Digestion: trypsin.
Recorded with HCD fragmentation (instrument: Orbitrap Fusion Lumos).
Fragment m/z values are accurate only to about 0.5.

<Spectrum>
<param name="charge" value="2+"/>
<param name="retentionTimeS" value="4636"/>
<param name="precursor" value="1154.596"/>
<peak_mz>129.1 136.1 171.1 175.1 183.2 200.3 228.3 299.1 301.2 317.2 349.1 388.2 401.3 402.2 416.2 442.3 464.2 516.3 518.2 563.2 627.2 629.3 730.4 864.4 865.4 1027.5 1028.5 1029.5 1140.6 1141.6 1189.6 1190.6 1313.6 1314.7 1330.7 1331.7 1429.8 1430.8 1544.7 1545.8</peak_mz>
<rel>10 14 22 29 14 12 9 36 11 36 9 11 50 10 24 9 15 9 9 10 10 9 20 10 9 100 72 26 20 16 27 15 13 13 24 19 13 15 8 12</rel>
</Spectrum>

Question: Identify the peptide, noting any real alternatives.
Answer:
* STQVYGQDVW(+3.99)LPAETLDLIR (confidence 90%)

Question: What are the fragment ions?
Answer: 136.1 -> Imm-Y | 171.1 -> b2-H2O | 175.1 -> y1 | 299.1 -> b3-H2O | 317.2 -> b3 | 388.2 -> a4 | 401.3 -> y3 | 402.2 -> y3 iso1 | 416.2 -> b4 | 516.3 -> y4 | 629.3 -> y5 | 730.4 -> y6 | 1027.5 -> y9 | 1028.5 -> y9 iso1 | 1140.6 -> y10 | 1141.6 -> y10 iso1 | 1313.6 -> y11-NH3 | 1314.7 -> y11-NH3 iso1 | 1330.7 -> y11 | 1331.7 -> y11 iso1 | 1429.8 -> y12 | 1430.8 -> y12 iso1 | 1544.7 -> y13

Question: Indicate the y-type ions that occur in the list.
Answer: y1, y3, y4, y5, y6, y9, y10, y11, y12 and y13.